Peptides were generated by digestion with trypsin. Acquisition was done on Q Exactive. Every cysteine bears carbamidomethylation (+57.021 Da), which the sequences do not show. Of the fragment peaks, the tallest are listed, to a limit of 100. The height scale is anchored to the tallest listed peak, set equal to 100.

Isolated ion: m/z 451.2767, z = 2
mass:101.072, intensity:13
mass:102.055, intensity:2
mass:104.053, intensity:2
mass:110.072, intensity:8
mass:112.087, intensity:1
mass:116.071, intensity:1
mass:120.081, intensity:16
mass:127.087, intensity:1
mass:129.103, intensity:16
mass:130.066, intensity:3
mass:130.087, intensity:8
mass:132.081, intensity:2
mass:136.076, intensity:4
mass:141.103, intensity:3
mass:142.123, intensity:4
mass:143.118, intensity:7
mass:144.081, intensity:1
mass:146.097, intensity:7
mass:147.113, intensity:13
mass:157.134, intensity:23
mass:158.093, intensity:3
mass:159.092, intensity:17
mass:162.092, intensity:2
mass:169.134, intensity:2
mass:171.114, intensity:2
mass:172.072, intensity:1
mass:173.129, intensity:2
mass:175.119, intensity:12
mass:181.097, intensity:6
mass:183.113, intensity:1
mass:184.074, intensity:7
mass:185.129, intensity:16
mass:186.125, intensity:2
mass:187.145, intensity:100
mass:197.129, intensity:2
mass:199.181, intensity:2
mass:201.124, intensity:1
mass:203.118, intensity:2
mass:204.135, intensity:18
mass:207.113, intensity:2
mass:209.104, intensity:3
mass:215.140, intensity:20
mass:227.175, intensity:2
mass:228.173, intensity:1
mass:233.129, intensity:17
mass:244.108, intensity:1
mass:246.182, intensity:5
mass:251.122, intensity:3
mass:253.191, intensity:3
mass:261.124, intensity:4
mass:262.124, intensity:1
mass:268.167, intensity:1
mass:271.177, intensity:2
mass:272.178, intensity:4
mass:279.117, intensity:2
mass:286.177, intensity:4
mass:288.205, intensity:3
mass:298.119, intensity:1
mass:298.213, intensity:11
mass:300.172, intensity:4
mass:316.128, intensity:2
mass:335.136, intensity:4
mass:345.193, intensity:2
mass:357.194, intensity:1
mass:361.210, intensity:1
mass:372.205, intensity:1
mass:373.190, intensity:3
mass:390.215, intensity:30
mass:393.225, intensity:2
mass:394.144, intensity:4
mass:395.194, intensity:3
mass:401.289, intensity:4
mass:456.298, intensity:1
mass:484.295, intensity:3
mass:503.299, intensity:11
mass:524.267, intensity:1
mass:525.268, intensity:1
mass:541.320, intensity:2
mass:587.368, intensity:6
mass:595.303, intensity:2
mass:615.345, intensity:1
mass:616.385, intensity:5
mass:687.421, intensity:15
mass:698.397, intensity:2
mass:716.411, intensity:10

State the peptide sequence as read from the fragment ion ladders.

A neutral mass of 900.539 Da follows from the precursor at m/z 451.2767 with charge 2+.

y fragments, read from the C-terminus, starting with one water and one proton (19.018):
y1 147.113: +128.095 = K
y2 204.135: +57.022 = G
y3 390.215: +186.080 = W
y4 503.299: +113.084 = L/I
y5 616.385: +113.086 = L/I
y6 687.421: +71.036 = A
The gap from the last y ion to the whole peptide (MH+) is 214.13, which corresponds to maybe L/I + T; order not shown

b ladder as read from the N-terminus, with a proton (1.007) as the base:
b2 215.140: +214.133 = maybe L/I + T; order not shown
b3 286.177: +71.037 = A

Sequence with mass gaps: [gap 214.133]ALLWGK. Mass does not tell L from I, so L stands for either.

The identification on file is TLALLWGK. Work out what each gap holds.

214.133 Da is TL, whose residues add up to 214.132.
Its calculated mass is 900.543 Da, and the precursor gives 900.539.

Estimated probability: 0.99
Fragment matches: y1-H2O at 129.10, y1-NH3 at 130.09, y1 at 147.11, int LA-CO at 157.13, imm(W) at 159.09, int LA at 185.13, y2-H2O at 186.13, a2 at 187.15, b2-H2O at 197.13, int LL-CO at 199.18, y2 at 204.14, b2 at 215.14, int LL at 227.18, int WG at 244.11, b3-H2O at 268.17, int LW-CO at 272.18, b3 at 286.18, int LAL at 298.21, int LW at 300.17, int LWG at 357.19, y3-H2O at 372.21, y3-NH3 at 373.19, y3 at 390.22, int ALLW at 484.30, y4 at 503.30, y5 at 616.39, y6 at 687.42